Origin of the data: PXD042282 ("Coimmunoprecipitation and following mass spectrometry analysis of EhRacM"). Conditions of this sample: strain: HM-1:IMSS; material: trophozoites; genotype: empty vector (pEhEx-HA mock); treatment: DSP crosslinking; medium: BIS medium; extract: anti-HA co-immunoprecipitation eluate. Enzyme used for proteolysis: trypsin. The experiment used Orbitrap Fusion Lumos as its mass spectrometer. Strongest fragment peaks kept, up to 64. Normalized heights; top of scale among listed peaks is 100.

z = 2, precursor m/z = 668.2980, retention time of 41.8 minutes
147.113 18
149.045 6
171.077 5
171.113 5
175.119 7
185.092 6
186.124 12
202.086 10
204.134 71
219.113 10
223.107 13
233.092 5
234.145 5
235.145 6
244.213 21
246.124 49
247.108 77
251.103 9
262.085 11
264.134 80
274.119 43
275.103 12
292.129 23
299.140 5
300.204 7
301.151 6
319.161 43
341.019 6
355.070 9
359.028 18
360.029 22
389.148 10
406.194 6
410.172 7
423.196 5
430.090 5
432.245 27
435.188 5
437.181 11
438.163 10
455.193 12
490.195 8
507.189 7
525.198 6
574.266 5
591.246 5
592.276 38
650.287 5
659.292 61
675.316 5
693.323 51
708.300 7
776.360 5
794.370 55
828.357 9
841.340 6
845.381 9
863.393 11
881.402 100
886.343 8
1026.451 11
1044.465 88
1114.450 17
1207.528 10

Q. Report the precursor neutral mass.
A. Take the m/z, subtract 1.00728, multiply what remains by 2, and you get 1334.581 Da.

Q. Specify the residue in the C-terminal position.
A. That is lysine (K).

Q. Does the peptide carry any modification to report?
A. Reportable modification: yes; carbamidomethylation on C7 and deamidation on N9.

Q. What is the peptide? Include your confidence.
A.
#1 QYYSTTC[Carbamidomethyl]LN[Deamidated]GK (0.99)

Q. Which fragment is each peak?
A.
881.402 y8
1044.465 y9
264.134 a2
204.134 y2
659.292 parent-H2O 2+
794.370 y7
693.323 y6
274.119 b2-H2O
319.161 y3
592.276 y5
432.245 y4
292.129 b2
147.113 y1
1114.450 b9-H2O
223.107 int. YS-CO
275.103 b2-NH3
186.124 y2-H2O
455.193 b3
437.181 b3-H2O
262.085 int. TC[Carbamidomethyl]
1026.451 y9-H2O
863.393 y8-H2O
1207.528 y10
389.148 int. C[Carbamidomethyl]LN[Deamidated]
438.163 b3-NH3
251.103 int. YS
886.343 b7-H2O
490.195 int. TC[Carbamidomethyl]LN[Deamidated]
525.198 b4-NH3
301.151 y3-H2O
776.360 y7-H2O
675.316 y6-H2O
233.092 int. YS-H2O

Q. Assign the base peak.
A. Identity of m/z 881.402: y8 - the last 8 residues (STTCLNGK), charge 1+.